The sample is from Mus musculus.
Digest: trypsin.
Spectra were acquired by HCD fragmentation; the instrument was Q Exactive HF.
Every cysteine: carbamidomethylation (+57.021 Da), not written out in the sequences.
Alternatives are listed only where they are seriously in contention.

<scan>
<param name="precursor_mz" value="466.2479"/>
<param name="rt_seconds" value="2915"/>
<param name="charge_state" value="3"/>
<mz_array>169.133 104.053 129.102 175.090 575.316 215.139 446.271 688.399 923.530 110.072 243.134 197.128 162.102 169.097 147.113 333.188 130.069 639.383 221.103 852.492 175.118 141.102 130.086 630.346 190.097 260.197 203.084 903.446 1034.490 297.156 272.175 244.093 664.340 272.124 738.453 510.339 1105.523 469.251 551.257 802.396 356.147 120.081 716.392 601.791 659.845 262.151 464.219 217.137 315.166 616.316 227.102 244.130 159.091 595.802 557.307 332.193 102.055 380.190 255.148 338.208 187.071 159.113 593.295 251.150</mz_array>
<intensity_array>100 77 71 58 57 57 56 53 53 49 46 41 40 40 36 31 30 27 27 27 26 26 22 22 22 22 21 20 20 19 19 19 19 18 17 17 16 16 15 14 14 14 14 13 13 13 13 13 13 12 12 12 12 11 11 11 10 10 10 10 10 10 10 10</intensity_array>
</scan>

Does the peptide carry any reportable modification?
No modification to report.

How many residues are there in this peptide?
Number of residues: 13.

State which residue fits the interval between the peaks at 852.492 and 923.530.
It works out to 71.038, which fits alanine (A) (residue mass 71.037).

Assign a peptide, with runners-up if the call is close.
MADGVANVEHILK (99%)

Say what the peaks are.
immonium M: 104.053
y1-H2O: 129.102
a2: 175.090
y8: 923.530
immonium H: 110.072
y1: 147.113
y5: 639.383
y7: 852.492
y1-NH3: 130.086
y2: 260.197
b2: 203.084
internal ADG: 244.093
internal DGV: 272.124
y6: 738.453
y4: 510.339
immonium E: 102.055
internal EHI: 380.190

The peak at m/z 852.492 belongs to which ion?
m/z 852.492 is assigned as y7, that is, the last 7 residues (NVEHILK), charge 1+.

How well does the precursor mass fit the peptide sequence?
With a calculated m/z of 466.2466, the error comes to +2.7 ppm.

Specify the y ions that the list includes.
y1, y2, y4, y5, y6, y7 and y8.

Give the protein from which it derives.
Cytosolic 5'-nucleotidase 3A (Nt5c3a, Q9D020), residues 279 to 291.